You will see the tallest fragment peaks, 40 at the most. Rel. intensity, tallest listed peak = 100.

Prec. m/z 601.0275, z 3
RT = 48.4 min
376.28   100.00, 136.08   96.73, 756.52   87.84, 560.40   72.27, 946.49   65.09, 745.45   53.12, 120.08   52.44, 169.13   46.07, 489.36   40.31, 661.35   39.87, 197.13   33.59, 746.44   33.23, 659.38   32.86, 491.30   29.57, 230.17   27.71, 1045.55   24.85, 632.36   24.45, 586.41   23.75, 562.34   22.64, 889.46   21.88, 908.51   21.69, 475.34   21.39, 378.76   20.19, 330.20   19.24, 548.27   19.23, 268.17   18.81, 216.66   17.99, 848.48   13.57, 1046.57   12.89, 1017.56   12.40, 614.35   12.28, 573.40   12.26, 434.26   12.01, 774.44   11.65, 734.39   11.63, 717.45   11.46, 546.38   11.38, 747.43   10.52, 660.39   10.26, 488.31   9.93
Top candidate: [+229.1629]-ASC[+57.0215]LLDGVPVALK[+229.1629]
ID confidence: almost certain
Alternatives: none
PTMs: a TMT 6/10/11-plex tag on the N-terminus, carbamidomethylation on C3 and a TMT 6/10/11-plex tag on K13; Elemental formula: C75[13C]8H143N17[15N]2O22S; Theoretical neutral mass: 1800.0585 Da; Precursor mass error: +1.2 ppm; Backbone bonds with an ion: 9 of 12; Protein match: Serine/threonine-protein kinase Nek7 (Nek7, D3ZBE5); Position in protein: 51-63; Observed mass: 1800.061 Da; Stretches of unproven order: A1-C3, P9-V10
Identified fragments: y1 (376.28), y5 (756.52), y3 (560.40), b7 (946.49), int. VP-CO (169.13), y2 (489.36), b4 (661.35), int. VP (197.13), a5 (746.44), whole tag (230.17), b8 (1045.55), b6 (889.46), y5^2+ (378.76), b3 (548.27), int. PVA (268.17), a8 (1017.56), b5 (774.44)

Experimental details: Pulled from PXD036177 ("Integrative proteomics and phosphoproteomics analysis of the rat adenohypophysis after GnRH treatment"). Biological source: Rattus norvegicus. Sample conditions: material: adenohypophysis; multiplexed conditions: negative control and GnRH (gonadorelin) treated. The digesting enzyme was trypsin. Recorded with HCD fragmentation (instrument: Q Exactive HF).